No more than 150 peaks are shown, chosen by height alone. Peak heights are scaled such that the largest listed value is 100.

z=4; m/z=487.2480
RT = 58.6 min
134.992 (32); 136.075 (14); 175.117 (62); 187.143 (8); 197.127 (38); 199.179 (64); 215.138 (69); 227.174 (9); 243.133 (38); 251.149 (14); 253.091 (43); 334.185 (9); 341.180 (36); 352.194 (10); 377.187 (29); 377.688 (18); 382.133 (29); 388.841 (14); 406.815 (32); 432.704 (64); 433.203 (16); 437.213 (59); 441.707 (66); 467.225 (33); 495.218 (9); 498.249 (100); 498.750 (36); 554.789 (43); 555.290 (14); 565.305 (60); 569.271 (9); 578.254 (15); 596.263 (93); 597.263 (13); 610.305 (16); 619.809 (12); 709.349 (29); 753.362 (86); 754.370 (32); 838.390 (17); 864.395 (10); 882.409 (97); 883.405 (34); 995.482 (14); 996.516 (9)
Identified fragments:
175.12: y1 +R
437.21: y3 +FD
565.31: y4 +K
753.36: y6 +GM
377.19: y6^2
882.41: y7 +E
441.71: y7^2
995.48: y8 +I
498.25: y8^2
554.79: y9^2 +I
215.14: b2 +TL
352.19: b3 +H
467.23: b4 +D
596.26: b5 +E
709.35: b6 +L
838.39: b7 +E
864.40: y7-18
432.70: y7-18^2
610.31: y10-18^2
197.13: b2-18
334.19: b3-18
578.25: b5-18
187.14: a2
199.18: int(II-28)
227.17: int(II)
243.13: int(EL)
251.15: int(LH)
253.09: int(HD)
382.13: int(HDE)
495.22: int(LHDE)
377.69: y6^2 M+1
433.20: y7-18^2 M+1
498.75: y8^2 M+1
555.29: y9^2 M+1
597.26: b5 M+1
754.37: y6 M+1
883.41: y7 M+1
Leading candidate: TLHDELEIIEGMKFDR, 0.99
Elemental formula: C85H136N22O28S
Monoisotopic mass: 1944.9615 Da
Error: +0.7 ppm
Matched intensity: 90%
Bonds covered: 12 of 15
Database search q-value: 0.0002
Precursor neutral mass: 1944.963 Da

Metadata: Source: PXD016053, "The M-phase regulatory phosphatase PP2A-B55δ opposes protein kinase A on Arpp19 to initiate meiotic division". Sample species: Xenopus laevis. The peptides result from digestion with trypsin. Recorded on Q Exactive Plus.